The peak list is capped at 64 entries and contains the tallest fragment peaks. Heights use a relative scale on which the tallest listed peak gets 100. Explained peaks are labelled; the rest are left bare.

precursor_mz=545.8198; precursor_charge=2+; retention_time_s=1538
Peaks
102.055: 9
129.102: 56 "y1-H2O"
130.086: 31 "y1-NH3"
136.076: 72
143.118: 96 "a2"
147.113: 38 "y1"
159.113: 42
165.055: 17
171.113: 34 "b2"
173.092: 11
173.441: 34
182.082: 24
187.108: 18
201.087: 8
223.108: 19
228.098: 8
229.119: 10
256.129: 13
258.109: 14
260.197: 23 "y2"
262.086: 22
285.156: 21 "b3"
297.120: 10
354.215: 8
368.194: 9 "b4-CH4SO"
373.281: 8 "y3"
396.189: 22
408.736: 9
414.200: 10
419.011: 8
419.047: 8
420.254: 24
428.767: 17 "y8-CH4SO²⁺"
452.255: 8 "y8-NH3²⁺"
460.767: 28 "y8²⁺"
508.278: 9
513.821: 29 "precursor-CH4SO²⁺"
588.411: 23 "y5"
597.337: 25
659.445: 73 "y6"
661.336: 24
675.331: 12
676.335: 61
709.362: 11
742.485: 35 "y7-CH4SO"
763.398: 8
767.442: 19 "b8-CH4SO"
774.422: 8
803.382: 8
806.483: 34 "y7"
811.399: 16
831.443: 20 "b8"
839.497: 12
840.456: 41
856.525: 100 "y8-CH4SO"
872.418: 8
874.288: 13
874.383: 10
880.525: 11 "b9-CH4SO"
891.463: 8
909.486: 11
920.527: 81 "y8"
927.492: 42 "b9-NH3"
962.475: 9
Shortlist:
1) AVNM[+15.9949]ASKILK (99%)
Elemental formula: C47H87N13O14S
Precursor mass error: +3.1 ppm
Backbone bonds with an ion: 7 of 9
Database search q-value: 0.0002
Residues the ladder does not order: A1-V2, S6-K7
Likely interfering peptide: AEGAPQKEVY, charge 2, m/z 546.27; its peaks: 182.08 (y1); 201.09 (b2); 258.11 (b3); 763.40 (y6); 811.40 (b8); 891.46 (y8)

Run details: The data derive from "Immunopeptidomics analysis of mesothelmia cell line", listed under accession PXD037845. Sample species: Homo sapiens. Measurement was carried out with no protease digestion. Instrument for these spectra: Orbitrap Fusion.